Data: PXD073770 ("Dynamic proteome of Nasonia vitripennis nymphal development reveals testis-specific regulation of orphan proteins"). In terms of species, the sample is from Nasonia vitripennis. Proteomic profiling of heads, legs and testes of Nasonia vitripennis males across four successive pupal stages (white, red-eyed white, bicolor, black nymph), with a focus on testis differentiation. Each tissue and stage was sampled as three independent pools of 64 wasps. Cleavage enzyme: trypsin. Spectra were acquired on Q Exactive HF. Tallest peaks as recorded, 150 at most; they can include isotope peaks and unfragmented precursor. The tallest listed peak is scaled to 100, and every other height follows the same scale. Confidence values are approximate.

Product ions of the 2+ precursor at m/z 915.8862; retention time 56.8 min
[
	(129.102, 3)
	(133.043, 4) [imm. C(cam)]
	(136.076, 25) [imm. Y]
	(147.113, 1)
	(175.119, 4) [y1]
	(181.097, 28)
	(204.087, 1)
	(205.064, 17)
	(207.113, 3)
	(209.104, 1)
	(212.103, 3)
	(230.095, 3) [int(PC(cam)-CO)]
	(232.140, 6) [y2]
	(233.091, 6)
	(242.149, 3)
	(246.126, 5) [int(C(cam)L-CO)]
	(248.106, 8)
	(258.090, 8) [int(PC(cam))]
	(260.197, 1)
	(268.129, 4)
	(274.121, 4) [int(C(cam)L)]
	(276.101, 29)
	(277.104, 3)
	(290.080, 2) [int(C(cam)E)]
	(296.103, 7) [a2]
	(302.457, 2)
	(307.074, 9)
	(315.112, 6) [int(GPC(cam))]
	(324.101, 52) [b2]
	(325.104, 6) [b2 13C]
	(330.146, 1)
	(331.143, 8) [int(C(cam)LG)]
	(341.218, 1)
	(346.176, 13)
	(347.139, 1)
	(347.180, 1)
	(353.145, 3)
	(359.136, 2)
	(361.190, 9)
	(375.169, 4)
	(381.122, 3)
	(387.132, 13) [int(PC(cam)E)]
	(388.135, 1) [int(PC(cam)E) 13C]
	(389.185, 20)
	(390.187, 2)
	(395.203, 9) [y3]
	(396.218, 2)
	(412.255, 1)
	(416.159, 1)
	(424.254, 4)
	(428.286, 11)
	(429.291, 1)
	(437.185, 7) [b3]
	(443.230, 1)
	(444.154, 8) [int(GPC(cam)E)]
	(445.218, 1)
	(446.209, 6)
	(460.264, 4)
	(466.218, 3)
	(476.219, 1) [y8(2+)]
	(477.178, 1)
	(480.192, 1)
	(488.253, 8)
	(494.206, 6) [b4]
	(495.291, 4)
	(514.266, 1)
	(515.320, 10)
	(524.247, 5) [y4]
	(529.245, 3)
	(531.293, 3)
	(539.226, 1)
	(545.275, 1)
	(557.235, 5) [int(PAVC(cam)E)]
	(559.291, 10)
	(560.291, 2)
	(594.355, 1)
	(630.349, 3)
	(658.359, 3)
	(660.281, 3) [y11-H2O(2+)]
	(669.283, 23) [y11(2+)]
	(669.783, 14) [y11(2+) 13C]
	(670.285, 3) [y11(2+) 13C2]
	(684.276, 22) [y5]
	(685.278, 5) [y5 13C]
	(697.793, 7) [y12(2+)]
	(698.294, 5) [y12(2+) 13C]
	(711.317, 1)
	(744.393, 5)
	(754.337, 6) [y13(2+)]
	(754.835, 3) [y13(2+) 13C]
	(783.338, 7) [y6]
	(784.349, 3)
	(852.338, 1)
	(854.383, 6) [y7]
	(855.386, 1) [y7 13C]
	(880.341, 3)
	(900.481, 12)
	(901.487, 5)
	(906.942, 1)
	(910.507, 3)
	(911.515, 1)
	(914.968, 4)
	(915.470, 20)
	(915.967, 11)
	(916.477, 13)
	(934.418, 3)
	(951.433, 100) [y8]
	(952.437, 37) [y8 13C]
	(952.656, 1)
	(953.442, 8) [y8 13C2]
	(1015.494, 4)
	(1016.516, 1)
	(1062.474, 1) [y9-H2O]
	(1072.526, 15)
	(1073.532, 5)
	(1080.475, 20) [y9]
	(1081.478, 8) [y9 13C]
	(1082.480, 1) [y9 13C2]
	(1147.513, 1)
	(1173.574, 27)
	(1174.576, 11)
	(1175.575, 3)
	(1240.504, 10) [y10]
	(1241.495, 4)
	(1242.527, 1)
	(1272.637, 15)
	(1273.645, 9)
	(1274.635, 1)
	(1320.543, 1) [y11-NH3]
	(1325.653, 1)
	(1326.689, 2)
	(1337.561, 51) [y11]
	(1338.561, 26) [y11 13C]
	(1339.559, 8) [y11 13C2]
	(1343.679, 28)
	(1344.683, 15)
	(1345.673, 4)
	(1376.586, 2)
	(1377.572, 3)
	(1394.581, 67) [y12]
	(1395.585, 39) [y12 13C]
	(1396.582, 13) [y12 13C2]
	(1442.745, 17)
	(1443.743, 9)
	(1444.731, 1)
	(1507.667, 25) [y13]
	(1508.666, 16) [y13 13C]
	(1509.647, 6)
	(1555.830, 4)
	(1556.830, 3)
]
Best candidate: YC(cam)LGPC(cam)EPAVC(cam)EYGR
Reliability: secure, 99%
Lower-ranked matches: none close
Precursor mass error: +2.4 ppm | Cleavages seen: 13 of 14 | Observed mass: 1829.758 Da
Probable co-eluting peptide: M(ox)GAIVAVTGDGVNDSPALK, charge 2, m/z 915.97; its peaks: 147.113 y1; 205.064 b2; 260.197 y2; 276.101 b3; 389.185 b4; 428.286 y4; 488.253 b5; 515.320 y5; 559.291 b6; 630.349 y6; 658.359 b7; 744.393 y7; 900.481 y9; 1072.526 y11; 1173.574 y12; 1272.637 y13; 1343.679 y14; 1442.745 y15; 1555.830 y16